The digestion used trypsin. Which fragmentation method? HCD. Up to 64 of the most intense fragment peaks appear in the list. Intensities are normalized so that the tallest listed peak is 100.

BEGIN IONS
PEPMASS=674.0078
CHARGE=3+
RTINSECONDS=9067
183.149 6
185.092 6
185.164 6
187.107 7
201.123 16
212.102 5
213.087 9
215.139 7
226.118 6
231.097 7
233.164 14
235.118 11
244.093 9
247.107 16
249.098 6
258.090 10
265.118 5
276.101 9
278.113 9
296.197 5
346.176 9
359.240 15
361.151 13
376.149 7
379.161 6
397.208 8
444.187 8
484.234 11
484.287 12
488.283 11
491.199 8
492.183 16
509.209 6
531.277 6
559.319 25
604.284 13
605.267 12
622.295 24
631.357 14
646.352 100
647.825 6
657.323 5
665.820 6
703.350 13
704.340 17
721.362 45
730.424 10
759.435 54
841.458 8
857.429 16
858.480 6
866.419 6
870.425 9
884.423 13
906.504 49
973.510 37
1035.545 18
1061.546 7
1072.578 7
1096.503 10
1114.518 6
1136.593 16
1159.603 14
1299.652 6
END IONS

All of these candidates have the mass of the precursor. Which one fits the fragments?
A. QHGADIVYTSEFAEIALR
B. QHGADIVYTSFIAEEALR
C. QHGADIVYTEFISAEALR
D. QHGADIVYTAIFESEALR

Answer: C

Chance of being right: 99%
Assigned peaks:
646.352: y6
759.435: y7
906.504: y8
721.362: b7
559.319: y5
622.295: b6
1035.545: y9
704.340: b7-NH3
201.123: int IS
1136.593: y10
247.107: int YT-H2O
492.183: b5-NH3
359.240: y3
703.350: b7-H2O
604.284: b6-H2O
884.423: b8
605.267: b6-NH3
488.283: y4
484.234: b9-H2O++
1096.503: b10-H2O
213.087: int TE-H2O
244.093: int GAD
491.199: b5-H2O
231.097: int TE
1299.652: y11
866.419: b8-H2O
249.098: b2-NH3
509.209: b5
1114.518: b10
265.118: int YT